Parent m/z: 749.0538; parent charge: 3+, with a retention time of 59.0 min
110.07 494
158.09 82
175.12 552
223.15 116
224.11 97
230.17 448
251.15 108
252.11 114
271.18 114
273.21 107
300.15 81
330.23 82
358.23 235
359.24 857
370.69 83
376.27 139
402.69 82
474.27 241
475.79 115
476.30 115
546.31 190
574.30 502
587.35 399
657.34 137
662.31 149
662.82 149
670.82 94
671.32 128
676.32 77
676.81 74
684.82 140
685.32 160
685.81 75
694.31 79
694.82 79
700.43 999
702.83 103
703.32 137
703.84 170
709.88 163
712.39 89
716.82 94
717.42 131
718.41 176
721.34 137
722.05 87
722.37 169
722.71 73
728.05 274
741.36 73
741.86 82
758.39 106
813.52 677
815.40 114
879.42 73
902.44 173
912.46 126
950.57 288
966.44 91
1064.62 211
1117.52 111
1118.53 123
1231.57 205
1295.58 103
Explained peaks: {"175.12": "y1+ +R", "359.24": "y3+ +AL", "474.27": "y4+ +D", "587.35": "y5+ +L", "700.43": "y6+ +L", "813.52": "y7+ +L", "950.57": "y8+ +H", "475.79": "y8++", "1064.62": "y9+ +N", "712.39": "y13++", "358.23": "b1+ +[TMT6plex]-Q", "574.30": "b3+ +TD", "721.34": "b4+ +M[Oxidation]", "966.44": "b7+ +TGS", "1295.58": "b10+ +SQN", "716.82": "b11++ +H", "158.09": "y1-NH3+", "271.18": "y2-NH3+", "657.34": "b4-CH4SO+", "703.32": "b4-H2O+", "758.39": "b5-CH4SO+", "815.40": "b6-CH4SO+", "902.44": "b7-CH4SO+", "1117.52": "b9-CH4SO+", "1231.57": "b10-CH4SO+", "330.23": "a1+", "546.31": "a3+", "223.15": "int HL-CO", "224.11": "int NH-CO", "251.15": "int HL", "252.11": "int NH", "300.15": "int LDA", "110.07": "H immonium", "230.17": "tag ion", "476.30": "y8++ M+1", "1118.53": "b9-CH4SO+ M+1"}
Proposed peptide: [TMT6plex]-QTDM[Oxidation]TGSSQNHLLLDALR (99%)
Mods: a TMT 6/10/11-plex tag on the N-terminus and oxidation on M4
Calculated mass: 2244.1371 Da
Error: +1.1 ppm
Share of listed intensity explained: 72%
Bond coverage: 13 of 17
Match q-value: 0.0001
Species: Mus musculus
Neutral mass: 2244.140 Da

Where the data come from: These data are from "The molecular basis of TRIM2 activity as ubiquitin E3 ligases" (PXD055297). Species listed for the study: Homo sapiens and Mus musculus. Sample details: method: TMT isobaric labelling, high pH reversed-phase fractionation, nanoLC-MS/MS DDA; fraction: fraction 11. Enzyme: trypsin. For these spectra the fragmentation method was HCD.